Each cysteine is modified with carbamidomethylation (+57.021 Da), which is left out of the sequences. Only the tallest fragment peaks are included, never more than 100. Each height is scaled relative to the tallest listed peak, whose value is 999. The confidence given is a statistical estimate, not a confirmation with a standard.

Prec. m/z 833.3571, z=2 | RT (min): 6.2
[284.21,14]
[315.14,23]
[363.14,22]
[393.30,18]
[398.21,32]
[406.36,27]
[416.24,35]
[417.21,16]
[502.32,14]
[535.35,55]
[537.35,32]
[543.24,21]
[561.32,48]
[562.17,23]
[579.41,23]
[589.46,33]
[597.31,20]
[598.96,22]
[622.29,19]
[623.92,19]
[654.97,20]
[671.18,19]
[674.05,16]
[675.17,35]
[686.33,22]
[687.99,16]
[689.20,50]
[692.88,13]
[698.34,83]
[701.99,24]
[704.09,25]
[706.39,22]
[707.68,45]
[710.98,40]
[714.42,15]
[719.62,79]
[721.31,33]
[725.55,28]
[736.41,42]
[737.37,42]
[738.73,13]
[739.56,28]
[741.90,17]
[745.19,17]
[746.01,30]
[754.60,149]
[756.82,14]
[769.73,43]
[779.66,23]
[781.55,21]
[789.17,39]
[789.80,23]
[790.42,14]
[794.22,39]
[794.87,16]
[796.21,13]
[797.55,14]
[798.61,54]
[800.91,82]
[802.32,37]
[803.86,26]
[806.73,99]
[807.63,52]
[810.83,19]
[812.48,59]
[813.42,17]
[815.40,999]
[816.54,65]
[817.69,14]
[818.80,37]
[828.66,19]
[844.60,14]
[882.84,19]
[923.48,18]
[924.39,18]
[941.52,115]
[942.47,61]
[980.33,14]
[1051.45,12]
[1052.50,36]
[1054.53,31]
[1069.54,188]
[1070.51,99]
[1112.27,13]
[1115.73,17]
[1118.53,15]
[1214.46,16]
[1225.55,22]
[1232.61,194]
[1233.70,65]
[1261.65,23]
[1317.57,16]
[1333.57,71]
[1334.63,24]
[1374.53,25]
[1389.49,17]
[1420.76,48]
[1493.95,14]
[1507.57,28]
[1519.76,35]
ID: SASSTYQENYEQMK
Probability correct: 99%
Mods: none
Elemental formula: C69H104N18O28S
Calculated monoisotopic mass: 1664.6988 Da
Precursor mass error: +0.5 ppm
Intensity explained: 32%
Bond coverage: 10 of 13
Protein match: Methylcrotonoyl-CoA carboxylase beta chain, mitochondrial (Mccc2, Q3ULD5)
Protein positions: 37-50
Protein's organism: Mus musculus
Measured neutral mass: 1664.700 Da
Peptide ends: one end was not made by the enzyme
Stretches of unproven order: S1-A2, E11-M13
Matched peaks: b4-18 315.14; b5-18 416.24; y4 535.35; b6-18 579.41; b6 597.31; y5 698.34; y11^2+ 710.98; y12^2+ 754.60; y6 812.48; y6 isotope 813.42; y7 941.52; y7 isotope 942.47; y8-17 1052.50; y8 1069.54; y8 isotope 1070.51; y9 1232.61; y9 isotope 1233.70; y10 1333.57; y10 isotope 1334.63; y11 1420.76; b13 1519.76

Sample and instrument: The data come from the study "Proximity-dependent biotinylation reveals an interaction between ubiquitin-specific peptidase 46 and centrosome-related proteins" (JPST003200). Taxonomy: Mus musculus. Conditions of this sample: strain: Neuro2a; material: cells; treatment: biotin; extract: streptavidin pull-down, SDS-PAGE gel slice, in-gel trypsin digest; method: nanoLC C18, LTQ-Orbitrap Velos Pro, data-dependent CID. The digest was prepared with trypsin. Expect fragment mass errors of up to 0.5 m/z.